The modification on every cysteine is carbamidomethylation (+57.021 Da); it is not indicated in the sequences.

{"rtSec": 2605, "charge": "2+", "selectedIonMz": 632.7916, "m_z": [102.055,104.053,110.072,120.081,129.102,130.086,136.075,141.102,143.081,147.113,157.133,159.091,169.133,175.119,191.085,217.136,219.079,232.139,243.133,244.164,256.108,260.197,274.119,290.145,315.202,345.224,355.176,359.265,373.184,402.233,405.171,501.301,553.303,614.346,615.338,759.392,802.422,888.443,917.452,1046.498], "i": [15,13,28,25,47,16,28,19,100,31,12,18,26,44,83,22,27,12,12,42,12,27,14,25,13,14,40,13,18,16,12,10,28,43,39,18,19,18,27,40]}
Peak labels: y1 +K (147.11), y2 +P (244.16), y3 +A (315.20), y4 +S (402.23), y5 +V (501.30), y8 +SVD (802.42), y9 +D (917.45), y10 +E (1046.50), b2 +SM (219.08), y1-H2O (129.10), y1-NH3 (130.09), a2 (191.09), immonium E (102.06), immonium M (104.05)
Peptide: SMEDSVDVSAPK
Estimated probability: 99%
Runners-up: n/a
Formula: C51H85N13O22S
Backbone bonds with an ion: 8 of 11
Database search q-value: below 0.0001
Protein: Protein AHNAK2 (AHNAK2, Q8IVF2)
Residues: 851-862
Observed mass: 1263.569 Da
Residues the ladder does not order: S1-M2, S5-D7

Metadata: Species of origin: Homo sapiens. Experimental condition: material: tumor tissue; clinical group: papillary craniopharyngioma. Digestion: trypsin. Acquisition details: instrument Q Exactive Plus, fragmentation HCD.